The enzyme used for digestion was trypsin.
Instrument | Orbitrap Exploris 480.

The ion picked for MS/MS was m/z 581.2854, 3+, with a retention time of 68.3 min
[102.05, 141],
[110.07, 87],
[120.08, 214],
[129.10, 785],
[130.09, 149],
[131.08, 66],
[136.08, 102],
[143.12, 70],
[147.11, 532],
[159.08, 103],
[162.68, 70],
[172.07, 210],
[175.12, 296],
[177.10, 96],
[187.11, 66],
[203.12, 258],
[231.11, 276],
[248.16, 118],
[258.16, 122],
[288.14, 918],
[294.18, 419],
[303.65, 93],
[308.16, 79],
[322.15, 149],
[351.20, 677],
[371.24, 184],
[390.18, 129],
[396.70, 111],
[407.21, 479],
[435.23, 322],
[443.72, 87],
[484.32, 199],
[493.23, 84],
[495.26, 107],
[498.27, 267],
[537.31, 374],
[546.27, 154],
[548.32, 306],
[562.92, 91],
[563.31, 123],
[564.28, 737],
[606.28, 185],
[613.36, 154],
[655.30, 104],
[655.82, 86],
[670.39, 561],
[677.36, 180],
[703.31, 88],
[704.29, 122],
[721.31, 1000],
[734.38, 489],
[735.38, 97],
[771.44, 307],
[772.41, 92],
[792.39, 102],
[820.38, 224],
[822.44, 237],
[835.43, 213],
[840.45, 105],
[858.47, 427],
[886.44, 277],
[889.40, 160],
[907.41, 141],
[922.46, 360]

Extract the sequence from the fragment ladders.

The precursor sits at m/z 581.2854 with charge 3+, so the neutral mass is 1740.834 Da.

y series, C-terminal end first, starting from the mass of water plus a proton (19.018):
y1 175.12: +156.10 = R
y2 322.15: +147.03 = M(+15.99)
y3 435.23: +113.08 = L/I
y4 548.32: +113.09 = L/I
y5 677.36: +129.04 = E
y6 734.38: +57.02 = G
y7 835.43: +101.05 = T
y8 922.46: +87.03 = S
Delta mass, final y ion to intact peptide (MH+): 819.38 = residues not identified by this step

The b series goes from the N-terminus, and its starting value is a proton (1.007):
b? 606.28: +605.27 = residues not identified by this step
b? 721.31: +115.03 = D
b? 820.38: +99.07 = V
b? 907.41: +87.03 = S

The steps fix {605.27}DVSTGELLM[Oxidation]R, where a mass stands for residues that they leave open. I and L are not distinguished.

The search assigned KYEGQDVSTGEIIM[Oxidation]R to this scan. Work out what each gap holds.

605.27 = KYEGQ (calculated 605.281)
Whole peptide: calculated 1740.835 Da, measured 1740.834.

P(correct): 0.99
Labelled peaks:
mz,ion
102.05,immonium E
136.08,immonium Y
175.12,y1
258.16,y2-CH4SO
303.65,b5^2+
322.15,y2
371.24,y3-CH4SO
435.23,y3
484.32,y4-CH4SO
548.32,y4
606.28,b5
613.36,y5-CH4SO
670.39,y6-CH4SO
677.36,y5
703.31,b6-H2O
704.29,b6-NH3
721.31,b6
734.38,y6
771.44,y7-CH4SO
792.39,a7
820.38,b7
835.43,y7
889.40,b8-H2O
907.41,b8
922.46,y8